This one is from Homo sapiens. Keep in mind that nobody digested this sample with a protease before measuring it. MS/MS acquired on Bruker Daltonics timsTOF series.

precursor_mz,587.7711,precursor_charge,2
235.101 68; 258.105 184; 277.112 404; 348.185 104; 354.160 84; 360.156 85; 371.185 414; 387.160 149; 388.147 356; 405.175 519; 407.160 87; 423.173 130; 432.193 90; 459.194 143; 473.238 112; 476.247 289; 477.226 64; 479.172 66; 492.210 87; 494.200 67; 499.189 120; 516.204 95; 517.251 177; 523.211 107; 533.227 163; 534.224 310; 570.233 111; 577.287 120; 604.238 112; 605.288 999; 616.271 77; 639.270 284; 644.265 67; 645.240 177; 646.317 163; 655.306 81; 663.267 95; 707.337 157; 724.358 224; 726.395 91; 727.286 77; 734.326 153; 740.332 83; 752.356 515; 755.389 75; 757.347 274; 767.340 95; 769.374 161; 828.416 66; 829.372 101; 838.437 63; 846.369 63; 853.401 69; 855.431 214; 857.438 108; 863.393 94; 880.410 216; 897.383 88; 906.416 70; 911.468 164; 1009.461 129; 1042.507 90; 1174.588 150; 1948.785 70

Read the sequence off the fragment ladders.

Neutral mass 1173.528 Da (precursor m/z 587.7711, 2+).

Stepping through the b ions from the N-terminus, beginning from a proton (1.007):
b2 235.101: +234.094 = a gap that may be A + Y, or F + S, or H + P (this step gives no order)
b3 348.185: +113.084 = L/I
b4 476.247: +128.062 = Q
b5 605.288: +129.041 = E
b6 752.356: +147.068 = F
b7 880.410: +128.054 = Q
b8 1009.461: +129.051 = E
From the end of the b ladder to the whole peptide (MH+, less water): 147.06 = F

Partial sequence: (234.094 Da)LQEFQEF. Each L may be isoleucine.

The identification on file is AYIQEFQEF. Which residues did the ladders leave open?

234.094 = AY (calculated 234.100)
Calculated mass 1173.534 Da; observed 1173.528 Da.

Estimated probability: 99%
Ion assignments:
| m/z | ion |
|---|---|
| 605.288 | b5 |
| 405.175 | y3-H2O |
| 752.356 | b6 |
| 371.185 | internal IQE |
| 277.112 | y2-H2O |
| 476.247 | b4 |
| 724.358 | a6 |
| 880.410 | b7 |
| 533.227 | internal QEFQ |
| 734.326 | b6-H2O |
| 423.173 | y3 |
| 1009.461 | b8 |
| 577.287 | a5 |
| 570.233 | y4 |
| 348.185 | b3 |
| 863.393 | b7-NH3 |
| 235.101 | b2 |